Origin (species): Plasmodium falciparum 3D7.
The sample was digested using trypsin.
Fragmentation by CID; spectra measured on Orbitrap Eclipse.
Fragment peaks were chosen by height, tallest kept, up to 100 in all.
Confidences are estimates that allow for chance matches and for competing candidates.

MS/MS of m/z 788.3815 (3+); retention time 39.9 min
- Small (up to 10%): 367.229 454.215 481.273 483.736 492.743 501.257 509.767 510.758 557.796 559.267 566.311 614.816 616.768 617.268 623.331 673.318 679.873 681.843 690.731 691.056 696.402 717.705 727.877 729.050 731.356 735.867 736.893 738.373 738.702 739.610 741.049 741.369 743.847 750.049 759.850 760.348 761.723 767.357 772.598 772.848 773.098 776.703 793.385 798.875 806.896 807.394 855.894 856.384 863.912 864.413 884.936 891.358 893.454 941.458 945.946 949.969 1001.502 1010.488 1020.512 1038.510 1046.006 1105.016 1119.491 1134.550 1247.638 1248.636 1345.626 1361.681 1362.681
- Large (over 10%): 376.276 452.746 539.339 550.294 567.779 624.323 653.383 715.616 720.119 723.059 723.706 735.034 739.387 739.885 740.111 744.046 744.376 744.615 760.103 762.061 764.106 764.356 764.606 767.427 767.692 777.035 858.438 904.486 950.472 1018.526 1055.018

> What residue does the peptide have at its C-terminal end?
Lysine, i.e. K.

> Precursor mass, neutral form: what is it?
A neutral mass of 2362.123 Da follows from (m/z − 1.00728) × 3.

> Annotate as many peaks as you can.
376.276 = y1 +K(+229.16), 539.339 = y2 +Y, 653.383 = y3 +N, 767.427 = y4 +N, 904.486 = y5 +H, 452.746 = y5^2, 1018.526 = y6 +N, 509.767 = y6^2, 566.311 = y7^2 +I, 623.331 = y8^2 +N, 679.873 = y9^2 +L, 736.893 = y10^2 +N, 858.438 = y12^2 +NE, 367.229 = b1 +(+229.16)-H, 481.273 = b2 +N, 891.358 = b5 +S(+79.97)NE, 616.768 = b8^2 +NLN, 1001.502 = y6-17, 501.257 = y6-17^2, 557.796 = y7-17^2, 614.816 = y8-17^2, 949.969 = y14-98^2, 550.294 = b3-98, 793.385 = b5-98, 454.215 = b6-98^2, 1020.512 = b7-98, 510.758 = b7-98^2, 1134.550 = b8-98, 567.779 = b8-98^2, 1247.638 = b9-98, 624.323 = b9-98^2, 1361.681 = b10-98, 806.896 = b12-98^2, 863.912 = b13-98^2, 617.268 = b8^2 13C, 807.394 = b12-98^2 13C, 864.413 = b13-98^2 13C, 950.472 = y14-98^2 13C, 1248.636 = b9-98 13C, 1362.681 = b10-98 13C

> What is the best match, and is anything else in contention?
(+229.16)-HNS(+79.97)NENLNINHNNYK(+229.16), 99%

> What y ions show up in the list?
y1, y2, y3, y4, y5, y6, y7, y8, y9, y10 and y12.